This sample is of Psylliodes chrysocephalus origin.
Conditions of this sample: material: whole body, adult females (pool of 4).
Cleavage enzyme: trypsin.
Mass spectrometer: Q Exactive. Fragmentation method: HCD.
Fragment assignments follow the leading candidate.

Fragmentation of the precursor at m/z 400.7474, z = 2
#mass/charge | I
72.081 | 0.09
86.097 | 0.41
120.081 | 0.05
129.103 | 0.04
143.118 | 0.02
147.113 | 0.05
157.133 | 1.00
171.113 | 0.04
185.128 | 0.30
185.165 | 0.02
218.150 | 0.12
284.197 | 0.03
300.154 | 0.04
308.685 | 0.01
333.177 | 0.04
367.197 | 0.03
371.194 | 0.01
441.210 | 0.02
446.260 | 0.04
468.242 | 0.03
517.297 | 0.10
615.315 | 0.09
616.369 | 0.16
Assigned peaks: {"147.113": "y1", "218.150": "y2", "333.177": "y3", "446.260": "y4", "517.297": "y5", "616.369": "y6", "308.685": "y6++", "185.128": "b2", "284.197": "b3", "129.103": "y1-H2O", "157.133": "a2", "143.118": "int VA-CO", "171.113": "int VA", "300.154": "int ALD", "371.194": "int ALDA", "72.081": "immonium V", "86.097": "immonium L/I"}
Call: AIVALDAK
Match probability: 99%
Other candidates: none in contention
Modifications: none
Calculated mass: 799.4804 Da
Mass error: -0.1 ppm
Explained intensity: 91%
Bonds covered: 6 of 7
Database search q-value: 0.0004
Order taken from the database: A1-I2